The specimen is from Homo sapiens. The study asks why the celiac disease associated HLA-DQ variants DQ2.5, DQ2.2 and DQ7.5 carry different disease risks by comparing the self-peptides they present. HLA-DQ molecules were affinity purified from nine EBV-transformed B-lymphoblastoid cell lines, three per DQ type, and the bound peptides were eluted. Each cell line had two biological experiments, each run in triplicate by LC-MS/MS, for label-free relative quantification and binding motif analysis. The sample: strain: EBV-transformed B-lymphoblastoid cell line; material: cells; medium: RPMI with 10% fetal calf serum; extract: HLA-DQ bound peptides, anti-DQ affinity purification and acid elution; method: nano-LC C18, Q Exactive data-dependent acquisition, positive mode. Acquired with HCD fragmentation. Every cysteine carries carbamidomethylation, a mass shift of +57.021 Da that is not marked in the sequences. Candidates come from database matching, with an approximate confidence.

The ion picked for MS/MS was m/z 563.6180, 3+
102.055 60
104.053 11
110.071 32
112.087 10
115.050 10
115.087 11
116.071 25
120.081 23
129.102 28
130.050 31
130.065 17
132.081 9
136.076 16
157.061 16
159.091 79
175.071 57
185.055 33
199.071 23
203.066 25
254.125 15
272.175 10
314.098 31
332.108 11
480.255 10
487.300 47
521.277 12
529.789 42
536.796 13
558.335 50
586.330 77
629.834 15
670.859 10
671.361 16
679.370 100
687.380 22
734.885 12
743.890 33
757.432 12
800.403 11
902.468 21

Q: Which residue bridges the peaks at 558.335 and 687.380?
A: The match is glutamate (E): gap 129.045, residue mass 129.043.

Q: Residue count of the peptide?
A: Residues: 15.

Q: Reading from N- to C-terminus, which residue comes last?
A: Valine, written V.

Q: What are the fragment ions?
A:
  487.300 y5
  558.335 y6 +A
  687.380 y7 +E
  902.468 y9 +SQ
  529.789 y10^2 +R
  586.330 y11^2 +I
  679.370 y12^2 +W
  743.890 y13^2 +E
  203.066 b2 +DS
  332.108 b3 +E
  521.277 y10-17^2
  670.859 y12-17^2
  734.885 y13-18^2
  185.055 b2-18
  314.098 b3-18
  175.071 a2
  115.050 internal-GG
  102.055 imm. E
  112.087 imm. R-17
  159.091 imm. W
  671.361 y12-17^2 isotope

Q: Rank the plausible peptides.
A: DSEWIRSQEAGGRVV, confident, 99%

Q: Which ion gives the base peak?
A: m/z 679.370 is assigned as y12^2, that is, the last 12 residues (WIRSQEAGGRVV), charge 2+.

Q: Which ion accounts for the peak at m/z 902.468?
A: That peak, m/z 902.468, is y9: the last 9 residues (SQEAGGRVV), charge 1+.

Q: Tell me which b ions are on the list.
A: b2 and b3.

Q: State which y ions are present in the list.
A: y5, y6, y7, y9, y10, y11, y12 and y13.